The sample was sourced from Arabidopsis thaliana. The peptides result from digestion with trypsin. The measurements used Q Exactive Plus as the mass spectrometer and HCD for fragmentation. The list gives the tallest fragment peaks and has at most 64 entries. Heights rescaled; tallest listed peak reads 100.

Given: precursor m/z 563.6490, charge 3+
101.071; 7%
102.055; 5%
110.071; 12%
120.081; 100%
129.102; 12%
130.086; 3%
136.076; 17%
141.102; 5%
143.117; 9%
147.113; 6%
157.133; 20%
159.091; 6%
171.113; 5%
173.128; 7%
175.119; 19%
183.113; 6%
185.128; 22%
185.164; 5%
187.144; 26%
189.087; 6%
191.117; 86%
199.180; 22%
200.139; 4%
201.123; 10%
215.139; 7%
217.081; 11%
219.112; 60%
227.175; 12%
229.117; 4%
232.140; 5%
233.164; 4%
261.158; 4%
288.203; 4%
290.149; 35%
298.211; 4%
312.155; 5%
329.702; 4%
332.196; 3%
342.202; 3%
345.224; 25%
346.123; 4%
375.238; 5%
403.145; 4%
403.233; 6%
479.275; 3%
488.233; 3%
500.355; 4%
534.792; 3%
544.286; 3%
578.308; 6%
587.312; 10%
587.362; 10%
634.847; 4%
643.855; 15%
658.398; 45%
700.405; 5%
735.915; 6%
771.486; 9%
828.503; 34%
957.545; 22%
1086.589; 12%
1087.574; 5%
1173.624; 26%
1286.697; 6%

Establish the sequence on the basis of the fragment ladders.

The precursor's neutral mass is 1687.925 Da, given m/z 563.6490 and charge 3+.

Start at 19.018 (water plus a proton) and follow the y series from the C-terminus:
y1 175.119: +156.101 = R
y2 288.203: +113.084 = L/I
y3 345.224: +57.021 = G
y ion 587.362: +242.138 = a mass that would fit E + L/I, or K + N
y ion 658.398: +71.036 = A
y ion 771.486: +113.088 = L/I
y ion 828.503: +57.017 = G
y ion 957.545: +129.042 = E
y ion 1086.589: +129.044 = E
y ion 1173.624: +87.035 = S
y ion 1286.697: +113.073 = L/I
End of the y ladder to MH+: 402.24 = a gap (residues unknown)

b ions, from the N-terminus, starting at a proton (1.007):
b2 219.112: +218.105 = a mass that would fit A + F
b3 290.149: +71.037 = A
b4 403.233: +113.084 = L/I

Sequence with mass gaps: [218.105 Da]ALLSEEGLA[242.138 Da]GLR. Leu and Ile weigh the same, so both are written L.

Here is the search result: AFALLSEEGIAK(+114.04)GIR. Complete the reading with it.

- AF: calculated 218.106, observed 218.105
- K(+114.04): calculated 242.138, observed 242.138
Peptide mass: 1687.926 Da (calculated).

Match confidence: almost certain, 99%
Fragment assignments: E immonium (102.055) | F immonium (120.081) | int GI-CO (143.117) | int AL-CO (157.133) | int GI (171.113) | int LS-CO (173.128) | y1+ (175.119) | int LS-H2O (183.113) | int AL (185.128) | int SE-CO (189.087) | a2+ (191.117) | int LL-CO (199.180) | int LS (201.123) | int SE (217.081) | b2+ (219.112) | int LL (227.175) | y2+ (288.203) | b3+ (290.149) | int ALL (298.211) | y5++ (329.702) | int FAL (332.196) | y3+ (345.224) | int SEE (346.123) | a4+ (375.238) | int SEEG (403.145) | b4+ (403.233) | y8++ (479.275) | y9-H2O++ (534.792) | y10-H2O++ (578.308) | y10++ (587.312) | y4+ (587.362) | y11-H2O++ (634.847) | y11++ (643.855) | y5+ (658.398) | y13++ (735.915) | y6+ (771.486) | y7+ (828.503) | y8+ (957.545) | y9+ (1086.589) | y10+ (1173.624) | y11+ (1286.697)